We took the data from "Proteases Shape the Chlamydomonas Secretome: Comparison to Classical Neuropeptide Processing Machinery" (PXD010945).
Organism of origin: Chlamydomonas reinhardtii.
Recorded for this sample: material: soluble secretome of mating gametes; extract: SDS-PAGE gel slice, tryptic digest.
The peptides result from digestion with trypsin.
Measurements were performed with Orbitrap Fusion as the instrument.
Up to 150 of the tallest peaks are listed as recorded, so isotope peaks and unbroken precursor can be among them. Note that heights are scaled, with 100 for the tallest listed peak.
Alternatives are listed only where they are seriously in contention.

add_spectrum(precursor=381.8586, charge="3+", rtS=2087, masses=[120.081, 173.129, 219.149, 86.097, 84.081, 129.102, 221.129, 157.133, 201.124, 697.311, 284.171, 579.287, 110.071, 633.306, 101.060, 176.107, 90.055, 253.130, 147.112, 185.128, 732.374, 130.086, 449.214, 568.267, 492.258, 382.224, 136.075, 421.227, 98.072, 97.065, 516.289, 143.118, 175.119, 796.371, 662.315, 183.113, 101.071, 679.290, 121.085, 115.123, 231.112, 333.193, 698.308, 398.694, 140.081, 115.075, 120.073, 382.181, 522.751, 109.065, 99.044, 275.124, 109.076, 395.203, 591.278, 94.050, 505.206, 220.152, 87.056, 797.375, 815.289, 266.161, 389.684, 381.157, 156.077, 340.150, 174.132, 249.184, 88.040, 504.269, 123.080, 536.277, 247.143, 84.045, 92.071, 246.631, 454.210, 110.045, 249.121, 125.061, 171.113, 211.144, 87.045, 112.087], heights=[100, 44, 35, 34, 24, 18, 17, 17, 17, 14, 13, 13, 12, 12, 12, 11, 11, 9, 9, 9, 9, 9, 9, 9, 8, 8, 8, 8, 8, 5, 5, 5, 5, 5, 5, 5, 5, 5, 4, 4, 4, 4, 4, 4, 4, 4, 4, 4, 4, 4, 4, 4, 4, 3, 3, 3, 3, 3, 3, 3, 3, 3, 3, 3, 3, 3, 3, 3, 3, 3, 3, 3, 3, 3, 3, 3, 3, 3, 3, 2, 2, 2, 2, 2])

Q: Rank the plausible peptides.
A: {"VFTVEM[Oxidation]HHK": 0.99}

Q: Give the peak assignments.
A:
- 147.112: y1
- 284.171: y2
- 421.227: y3
- 568.267: y4
- 697.311: y5
- 796.371: y6
- 398.694: y6(2+)
- 449.214: y7(2+)
- 522.751: y8(2+)
- 247.143: b2
- 129.102: y1-H2O
- 130.086: y1-NH3
- 266.161: y2-H2O
- 504.269: y4-CH4SO
- 633.306: y5-CH4SO
- 679.290: y5-H2O
- 340.150: y5-H2O(2+)
- 732.374: y6-CH4SO
- 389.684: y6-H2O(2+)
- 219.149: a2
- 84.045: immonium E-H2O
- 84.081: immonium K-NH3
- 110.071: immonium H
- 120.081: immonium F
- 121.085: immonium F M+1
- 220.152: a2 M+1
- 698.308: y5 M+1
- 797.375: y6 M+1